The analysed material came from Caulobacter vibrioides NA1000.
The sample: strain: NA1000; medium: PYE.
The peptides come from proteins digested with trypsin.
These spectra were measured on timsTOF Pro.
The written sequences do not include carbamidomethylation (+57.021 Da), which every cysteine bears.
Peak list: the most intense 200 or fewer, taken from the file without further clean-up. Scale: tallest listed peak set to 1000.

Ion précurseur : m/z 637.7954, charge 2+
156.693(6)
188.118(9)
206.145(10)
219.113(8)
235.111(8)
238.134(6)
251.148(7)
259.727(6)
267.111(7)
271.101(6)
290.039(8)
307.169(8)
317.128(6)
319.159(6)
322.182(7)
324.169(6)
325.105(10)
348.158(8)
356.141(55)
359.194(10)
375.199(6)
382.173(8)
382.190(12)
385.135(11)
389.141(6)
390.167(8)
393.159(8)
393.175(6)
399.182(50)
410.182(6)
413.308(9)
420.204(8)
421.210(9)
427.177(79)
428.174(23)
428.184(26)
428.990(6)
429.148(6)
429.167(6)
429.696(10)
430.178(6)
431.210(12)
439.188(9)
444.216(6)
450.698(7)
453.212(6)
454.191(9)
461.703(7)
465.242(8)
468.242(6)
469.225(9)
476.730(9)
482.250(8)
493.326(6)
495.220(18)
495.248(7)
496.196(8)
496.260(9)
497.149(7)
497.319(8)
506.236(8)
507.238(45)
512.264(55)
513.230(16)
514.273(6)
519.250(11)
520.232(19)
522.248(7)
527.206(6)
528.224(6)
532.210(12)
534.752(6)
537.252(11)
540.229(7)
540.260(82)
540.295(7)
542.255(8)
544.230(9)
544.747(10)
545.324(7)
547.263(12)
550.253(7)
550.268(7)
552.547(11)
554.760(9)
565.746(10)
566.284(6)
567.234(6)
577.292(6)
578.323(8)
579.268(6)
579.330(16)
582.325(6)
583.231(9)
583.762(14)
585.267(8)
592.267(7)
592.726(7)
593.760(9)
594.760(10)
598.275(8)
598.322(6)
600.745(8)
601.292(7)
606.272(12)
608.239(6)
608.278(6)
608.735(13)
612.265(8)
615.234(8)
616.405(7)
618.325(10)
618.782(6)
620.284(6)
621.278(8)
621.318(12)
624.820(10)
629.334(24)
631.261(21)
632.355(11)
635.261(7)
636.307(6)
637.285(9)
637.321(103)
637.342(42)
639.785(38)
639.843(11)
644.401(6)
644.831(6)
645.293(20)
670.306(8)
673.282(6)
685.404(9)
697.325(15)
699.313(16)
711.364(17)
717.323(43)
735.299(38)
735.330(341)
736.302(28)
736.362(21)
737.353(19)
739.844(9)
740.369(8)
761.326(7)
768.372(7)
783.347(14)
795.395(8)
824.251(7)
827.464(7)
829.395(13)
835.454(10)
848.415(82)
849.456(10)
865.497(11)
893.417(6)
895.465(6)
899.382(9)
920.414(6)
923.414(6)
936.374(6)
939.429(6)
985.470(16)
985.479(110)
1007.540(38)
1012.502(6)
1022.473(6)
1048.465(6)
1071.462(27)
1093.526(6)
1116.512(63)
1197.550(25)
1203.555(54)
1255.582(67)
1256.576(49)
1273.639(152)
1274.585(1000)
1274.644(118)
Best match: ASMHLPMSTDGK (confidence 99%)
Modified residues: none; Elemental formula: C52H87N15O18S2; Error: -2.5 ppm; Protein: Methylcrotonyl-CoA carboxylase biotin-containing subunit (CCNA_02250, A0A0H3C9X8); Organism: Caulobacter vibrioides; Precursor neutral mass: 1273.576 Da; Stretches of unproven order: P6-M7, G11-K12
Identified fragments:
- precursor, 1274.585
- y_7, 735.330
- y_9, 985.479
- b_5, 540.260
- y_8, 848.415
- b_4, 427.177
- y_10, 1116.512
- a_5, 512.264
- int(SMH), 356.141
- y_11, 1203.555
- a_4, 399.182
- y_5, 507.238
- y_7-H2O, 717.323
- b_10, 1071.462
- b_4 M+1, 428.184
- int(PMSTD), 532.210
- int(MHL), 382.190
- int(SMHL), 469.225
- y_11-NH3++, 593.760
- y_4, 420.204
- b_5-H2O, 522.248
- y_10-NH3++, 550.253
- y_3, 319.159